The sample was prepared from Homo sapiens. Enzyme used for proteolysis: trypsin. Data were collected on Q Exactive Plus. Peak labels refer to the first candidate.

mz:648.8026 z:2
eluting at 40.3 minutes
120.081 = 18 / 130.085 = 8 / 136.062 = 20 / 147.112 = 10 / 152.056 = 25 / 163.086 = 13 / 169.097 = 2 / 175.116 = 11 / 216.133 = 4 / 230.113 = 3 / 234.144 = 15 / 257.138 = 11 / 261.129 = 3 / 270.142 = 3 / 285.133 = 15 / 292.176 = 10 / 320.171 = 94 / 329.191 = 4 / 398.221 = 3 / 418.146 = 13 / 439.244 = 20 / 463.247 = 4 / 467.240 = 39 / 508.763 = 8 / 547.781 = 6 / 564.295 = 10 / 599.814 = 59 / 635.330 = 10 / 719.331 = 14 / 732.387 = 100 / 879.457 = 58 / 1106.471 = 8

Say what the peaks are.
732.39 = y7 | 320.17 = b3-H3PO4 | 599.81 = precursor-H3PO4(2+) | 879.46 = y8 | 467.24 = b4-H3PO4 | 120.08 = immonium F | 285.13 = int. HF | 234.14 = y2 | 418.15 = b3 | 257.14 = int. HF-CO | 564.30 = y5 | 147.11 = y1 | 635.33 = y6 | 508.76 = y9(2+) | 130.09 = y1-NH3 | 463.25 = y4 | 216.13 = y2-H2O | 270.14 = int. PAT | 230.11 = int. TQ | 169.10 = int. PA

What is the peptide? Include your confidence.
S(ph)LHFPATTQSK (confidence 99%)

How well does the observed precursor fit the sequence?
Compared with the calculated m/z (648.8028), the error amounts to -0.4 ppm.

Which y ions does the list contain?
y1, y2, y4, y5, y6, y7, y8 and y9.